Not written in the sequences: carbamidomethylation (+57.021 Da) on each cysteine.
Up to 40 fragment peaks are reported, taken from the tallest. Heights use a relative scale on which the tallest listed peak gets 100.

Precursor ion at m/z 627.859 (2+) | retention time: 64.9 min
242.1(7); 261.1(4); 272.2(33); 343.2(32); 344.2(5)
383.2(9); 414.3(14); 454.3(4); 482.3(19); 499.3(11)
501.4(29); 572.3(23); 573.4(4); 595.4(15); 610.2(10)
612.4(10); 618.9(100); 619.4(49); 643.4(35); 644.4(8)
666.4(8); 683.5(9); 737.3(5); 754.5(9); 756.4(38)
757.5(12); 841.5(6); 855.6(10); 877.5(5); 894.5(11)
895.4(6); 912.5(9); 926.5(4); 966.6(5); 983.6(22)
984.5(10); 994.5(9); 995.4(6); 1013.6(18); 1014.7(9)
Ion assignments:
  272.2 y2
  343.2 y3
  414.3 y4
  501.4 y5
  572.3 y6
  643.4 y7
  756.4 y8
  855.6 y9
  926.5 y10
  1013.6 y11
  242.1 b2
  499.3 b5
  612.4 b6
  683.5 b7
  754.5 b8
  841.5 b9
  912.5 b10
  983.6 b11
  383.2 b4-NH3
  482.3 b5-NH3
  595.4 b6-NH3
  666.4 b7-NH3
  737.3 b8-NH3
  894.5 b10-H2O
  966.6 b11-NH3
  618.9 precursor-H2O++
  573.4 y6 M+1
  644.4 y7 M+1
  757.5 y8 M+1
  984.5 b11 M+1
  1014.7 y11 M+1
Potential peptides:
#1 QLSAVIAASAAPR (confidence 99%)
PTMs: none; Calculated monoisotopic mass: 1253.7092 Da; Bond coverage: 10 of 12; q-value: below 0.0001; Source protein: Uncharacterized protein (AB1Y20_017598, A0AB34JKP4); Position in protein: 14-26; Protein's organism: Prymnesium parvum; Order not shown by the fragments: Q1-L2, P12-R13

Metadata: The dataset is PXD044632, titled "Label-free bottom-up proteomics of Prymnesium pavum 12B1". Taxonomy: Prymnesium parvum. The sample: strain: 12B1; material: lyophilized cell pellet; extract: tryptic peptides (urea/SDS lysate). The proteins had been digested by trypsin. Fragmentation by CID; spectra measured on Orbitrap Fusion. Low-resolution MS/MS; allow 0.5 m/z on fragment masses.